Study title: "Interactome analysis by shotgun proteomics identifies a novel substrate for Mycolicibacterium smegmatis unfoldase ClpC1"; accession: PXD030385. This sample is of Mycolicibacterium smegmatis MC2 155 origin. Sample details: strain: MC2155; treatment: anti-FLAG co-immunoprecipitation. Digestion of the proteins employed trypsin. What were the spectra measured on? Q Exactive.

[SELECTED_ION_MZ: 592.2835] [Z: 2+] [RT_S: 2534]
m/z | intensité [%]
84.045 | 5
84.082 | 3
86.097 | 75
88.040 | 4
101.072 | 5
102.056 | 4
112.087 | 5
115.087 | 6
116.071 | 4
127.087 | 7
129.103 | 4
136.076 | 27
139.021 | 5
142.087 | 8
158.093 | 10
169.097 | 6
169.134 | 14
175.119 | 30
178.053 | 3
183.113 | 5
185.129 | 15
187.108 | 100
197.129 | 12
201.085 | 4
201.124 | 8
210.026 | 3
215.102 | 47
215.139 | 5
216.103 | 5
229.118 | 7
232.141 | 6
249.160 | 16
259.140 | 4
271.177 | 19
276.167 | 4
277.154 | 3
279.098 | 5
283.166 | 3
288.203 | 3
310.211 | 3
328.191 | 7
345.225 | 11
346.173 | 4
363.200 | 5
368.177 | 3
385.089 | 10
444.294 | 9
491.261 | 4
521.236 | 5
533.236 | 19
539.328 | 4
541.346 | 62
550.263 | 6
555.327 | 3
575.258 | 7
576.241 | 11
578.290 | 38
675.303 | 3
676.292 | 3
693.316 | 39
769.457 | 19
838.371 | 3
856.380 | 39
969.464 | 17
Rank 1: DVLYDSQSTR - near certain
Elemental formula: C49H78N14O20 | Mass error: +0.6 ppm | Share of listed intensity explained: 60% | Bonds covered: 7 of 9 | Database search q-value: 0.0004 | Organism: Mycolicibacterium smegmatis | Precursor neutral mass: 1182.552 Da | Residues the ladder does not order: D1-V2, Y4-D5
Fragment annotation:
- 175.119: y1
- 276.167: y2
- 363.200: y3
- 491.261: y4
- 578.290: y5
- 856.380: y7
- 969.464: y8
- 215.102: b2
- 328.191: b3
- 693.316: b6
- 158.093: y1-NH3
- 259.140: y2-NH3
- 346.173: y3-NH3
- 676.292: y6-NH3
- 838.371: y7-H2O
- 675.303: b6-H2O
- 88.040: a1
- 187.108: a2
- 249.160: internal LY-CO
- 277.154: internal LY
- 279.098: internal YD
- 84.045: immonium Q-NH3
- 86.097: immonium L/I
- 101.072: immonium Q
- 112.087: immonium R-NH3
- 136.076: immonium Y